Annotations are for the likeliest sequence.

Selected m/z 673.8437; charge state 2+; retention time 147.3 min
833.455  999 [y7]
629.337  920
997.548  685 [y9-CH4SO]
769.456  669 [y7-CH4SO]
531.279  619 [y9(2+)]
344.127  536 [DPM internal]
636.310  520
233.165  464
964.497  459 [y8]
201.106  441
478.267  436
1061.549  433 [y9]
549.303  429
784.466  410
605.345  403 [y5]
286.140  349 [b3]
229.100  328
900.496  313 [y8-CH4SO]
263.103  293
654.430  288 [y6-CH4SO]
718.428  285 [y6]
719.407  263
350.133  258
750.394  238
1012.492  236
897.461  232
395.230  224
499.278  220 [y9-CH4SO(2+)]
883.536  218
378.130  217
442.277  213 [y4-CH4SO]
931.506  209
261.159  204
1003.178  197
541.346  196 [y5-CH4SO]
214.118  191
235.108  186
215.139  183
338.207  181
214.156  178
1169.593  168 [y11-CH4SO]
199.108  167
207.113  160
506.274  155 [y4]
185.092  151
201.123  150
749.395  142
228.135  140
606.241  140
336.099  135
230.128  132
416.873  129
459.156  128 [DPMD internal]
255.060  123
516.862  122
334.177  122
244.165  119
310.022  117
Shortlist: {"LGDPMDIVM(+15.99)AIR": 0.99}
Formula: C57H99N15O18S2
Calculated monoisotopic mass: 1345.6734 Da
Precursor error: -0.4 ppm
Backbone bonds with an ion: 6 of 11
From protein: 3-oxoacyl-(Acyl-carrier-protein) reductase, putative (CT1766, Q8KBM0)
Species: Chlorobaculum tepidum

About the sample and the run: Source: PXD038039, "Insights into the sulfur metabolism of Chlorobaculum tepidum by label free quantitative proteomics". The sample is from Chlorobaculum tepidum TLS. Conditions of this sample: material: whole cell lysate; time: 40 hours post incubation. enzyme=trypsin. Fragmentation | HCD.